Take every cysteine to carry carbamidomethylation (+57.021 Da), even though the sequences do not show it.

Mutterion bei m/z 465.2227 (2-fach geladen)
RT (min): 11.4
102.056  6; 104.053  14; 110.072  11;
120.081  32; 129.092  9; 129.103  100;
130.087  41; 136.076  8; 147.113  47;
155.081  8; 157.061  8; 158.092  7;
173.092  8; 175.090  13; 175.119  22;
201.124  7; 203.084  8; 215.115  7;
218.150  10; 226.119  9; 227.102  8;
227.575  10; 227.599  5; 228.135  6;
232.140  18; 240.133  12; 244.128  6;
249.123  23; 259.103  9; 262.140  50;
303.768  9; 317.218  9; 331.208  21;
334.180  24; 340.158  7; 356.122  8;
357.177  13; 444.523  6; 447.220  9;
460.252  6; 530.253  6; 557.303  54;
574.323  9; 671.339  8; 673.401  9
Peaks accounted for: 557.303 (y(5)+), 175.119 (y(1)+), 331.208 (y(3)+), 232.140 (y(2)+), 259.103 (b(3)+), 671.339 (y(6)+), 356.122 (b(4)-NH3+), 215.115 (y(2)-NH3+), 158.092 (y(1)-NH3+), 460.252 (y(4)+), 102.056 (imm E)
Peptide call: SGNNPEVGR
Probability correct: 0.90
Close rivals: none
Elemental formula: C36H60N14O15
Calculated monoisotopic mass: 928.4363 Da
Mass error: -5.8 ppm
Matched intensity: 23%
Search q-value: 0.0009
Source protein: Short stop, isoform H (shot, A1Z9J3)
Order not fixed by the main ion series: S1-N3

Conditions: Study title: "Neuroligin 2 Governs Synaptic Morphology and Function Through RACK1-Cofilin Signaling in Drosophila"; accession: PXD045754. The sample under study is from Drosophila melanogaster. Digestion enzyme: trypsin. Measured on Q Exactive (HCD).